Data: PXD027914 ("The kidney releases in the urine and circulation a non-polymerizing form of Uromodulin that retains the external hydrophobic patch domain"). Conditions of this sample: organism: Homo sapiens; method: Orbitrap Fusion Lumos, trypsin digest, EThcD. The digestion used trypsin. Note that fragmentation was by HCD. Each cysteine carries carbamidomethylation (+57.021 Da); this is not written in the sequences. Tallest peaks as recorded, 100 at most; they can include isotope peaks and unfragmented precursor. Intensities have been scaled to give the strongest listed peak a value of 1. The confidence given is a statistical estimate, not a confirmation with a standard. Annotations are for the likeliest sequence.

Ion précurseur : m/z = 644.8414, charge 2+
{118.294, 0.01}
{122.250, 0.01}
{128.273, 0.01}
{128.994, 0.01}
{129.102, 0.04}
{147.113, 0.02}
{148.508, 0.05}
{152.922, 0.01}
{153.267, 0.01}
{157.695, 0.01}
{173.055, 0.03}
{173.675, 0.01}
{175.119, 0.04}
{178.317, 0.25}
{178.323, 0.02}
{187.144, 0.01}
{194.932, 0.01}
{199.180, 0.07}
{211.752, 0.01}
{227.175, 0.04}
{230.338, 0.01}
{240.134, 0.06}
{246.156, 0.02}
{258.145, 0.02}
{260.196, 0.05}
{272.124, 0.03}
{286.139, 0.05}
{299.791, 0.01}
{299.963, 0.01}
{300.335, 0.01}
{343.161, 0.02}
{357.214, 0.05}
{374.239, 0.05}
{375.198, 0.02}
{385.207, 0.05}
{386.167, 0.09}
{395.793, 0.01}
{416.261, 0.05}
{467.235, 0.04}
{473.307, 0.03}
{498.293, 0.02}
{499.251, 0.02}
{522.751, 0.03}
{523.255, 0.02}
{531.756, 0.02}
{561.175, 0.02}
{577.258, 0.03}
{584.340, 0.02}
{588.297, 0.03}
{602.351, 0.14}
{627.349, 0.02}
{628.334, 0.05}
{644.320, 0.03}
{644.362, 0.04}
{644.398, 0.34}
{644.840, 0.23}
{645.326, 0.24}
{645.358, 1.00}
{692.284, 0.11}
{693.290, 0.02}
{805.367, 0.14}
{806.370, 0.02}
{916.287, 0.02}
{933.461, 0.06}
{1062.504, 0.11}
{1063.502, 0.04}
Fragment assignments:
  175.119 y1
  246.156 y2
  375.198 y3
  577.258 y5
  692.284 y6
  805.367 y7
  933.461 y8
  467.235 y8^2+
  1062.504 y9
  531.756 y9^2+
  588.297 y10^2+
  227.175 b2
  522.751 y9-H2O^2+
  199.180 a2
  644.840 precursor^2+
  357.214 KLD internal
  523.255 y9-H2O^2+ M+1
  693.290 y6 M+1
  806.370 y7 M+1
  1063.502 y9 M+1
Sequence: IIEKLDSDEAR
Estimated probability: 99%
Competing matches: nothing close
Theoretical neutral mass: 1287.6670 Da
Precursor error: +0.9 ppm
Explained intensity: 27%
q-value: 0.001
Measured neutral mass: 1287.668 Da
Order not fixed by the main ion series: S7-D8